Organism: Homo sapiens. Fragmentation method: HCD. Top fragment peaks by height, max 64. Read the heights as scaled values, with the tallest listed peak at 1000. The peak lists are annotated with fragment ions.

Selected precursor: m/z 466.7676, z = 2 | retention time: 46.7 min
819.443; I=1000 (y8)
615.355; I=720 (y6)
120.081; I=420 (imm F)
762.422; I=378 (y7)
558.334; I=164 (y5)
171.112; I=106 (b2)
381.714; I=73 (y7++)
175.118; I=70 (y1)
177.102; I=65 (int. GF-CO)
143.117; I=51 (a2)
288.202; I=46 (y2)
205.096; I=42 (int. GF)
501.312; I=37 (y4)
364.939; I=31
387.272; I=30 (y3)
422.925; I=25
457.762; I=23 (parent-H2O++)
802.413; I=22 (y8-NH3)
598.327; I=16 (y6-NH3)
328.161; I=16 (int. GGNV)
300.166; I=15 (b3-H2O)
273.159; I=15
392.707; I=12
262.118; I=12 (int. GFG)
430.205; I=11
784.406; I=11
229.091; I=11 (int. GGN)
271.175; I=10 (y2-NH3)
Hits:
#1 IGFGGNVIR	99%
Modifications: none | Precursor error: -3.5 ppm | Share of listed intensity explained: 97% | Bonds covered: 8 of 8 | Protein: Phosphoserine phosphatase (PSPH, P78330) | Location: 194-202 | Protein's organism: Homo sapiens | Precursor neutral mass: 931.521 Da | Order not shown by the fragments: none